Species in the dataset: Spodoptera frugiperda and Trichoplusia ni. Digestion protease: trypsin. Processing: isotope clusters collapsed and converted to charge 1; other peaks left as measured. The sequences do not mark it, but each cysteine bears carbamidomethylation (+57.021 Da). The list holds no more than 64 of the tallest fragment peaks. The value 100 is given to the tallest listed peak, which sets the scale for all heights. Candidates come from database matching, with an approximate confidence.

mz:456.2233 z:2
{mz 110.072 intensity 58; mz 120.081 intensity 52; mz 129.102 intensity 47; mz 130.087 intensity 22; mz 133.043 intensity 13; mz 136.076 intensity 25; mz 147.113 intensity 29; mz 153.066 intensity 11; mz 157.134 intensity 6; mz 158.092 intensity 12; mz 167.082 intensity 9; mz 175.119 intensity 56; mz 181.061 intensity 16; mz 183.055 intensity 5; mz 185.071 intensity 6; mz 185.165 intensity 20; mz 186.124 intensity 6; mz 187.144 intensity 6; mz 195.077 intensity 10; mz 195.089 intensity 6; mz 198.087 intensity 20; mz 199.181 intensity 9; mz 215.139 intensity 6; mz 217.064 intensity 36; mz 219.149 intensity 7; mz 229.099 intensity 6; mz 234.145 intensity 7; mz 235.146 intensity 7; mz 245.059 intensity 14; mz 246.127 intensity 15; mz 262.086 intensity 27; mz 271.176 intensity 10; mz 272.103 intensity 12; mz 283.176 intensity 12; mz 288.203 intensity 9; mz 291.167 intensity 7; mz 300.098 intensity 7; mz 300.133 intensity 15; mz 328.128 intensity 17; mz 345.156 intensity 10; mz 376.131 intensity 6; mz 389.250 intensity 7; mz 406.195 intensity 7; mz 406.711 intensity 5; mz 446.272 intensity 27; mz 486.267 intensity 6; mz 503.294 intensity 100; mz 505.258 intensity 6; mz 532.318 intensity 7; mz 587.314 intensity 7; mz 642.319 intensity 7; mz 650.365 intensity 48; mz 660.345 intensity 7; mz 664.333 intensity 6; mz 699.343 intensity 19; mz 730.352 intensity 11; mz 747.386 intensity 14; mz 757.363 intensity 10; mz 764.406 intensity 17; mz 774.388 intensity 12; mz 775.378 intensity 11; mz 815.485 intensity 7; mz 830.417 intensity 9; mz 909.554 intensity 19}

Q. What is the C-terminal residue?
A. R, that is, arginine.

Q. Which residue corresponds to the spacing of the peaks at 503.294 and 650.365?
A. Gap: 147.071 | Match: phenylalanine (F) | Residue mass: 147.068

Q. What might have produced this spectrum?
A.
#1 M[Oxidation]NFGGTLR	99%

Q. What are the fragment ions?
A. y5+ = 503.294, y1+ = 175.119, immonium F = 120.081, y6+ = 650.365, b2+ = 262.086, y4+ = 446.272, b2-CH4SO+ = 198.087, y7+ = 764.406, b2-NH3+ = 245.059, y7-NH3+ = 747.386, y1-NH3+ = 158.092, y2-NH3+ = 271.176, b3-CH4SO+ = 345.156, y2+ = 288.203, y3+ = 389.250, y5-NH3+ = 486.267

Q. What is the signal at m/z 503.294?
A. The peak at m/z 503.294 is y5+: the last 5 residues (GGTLR), charge 1+.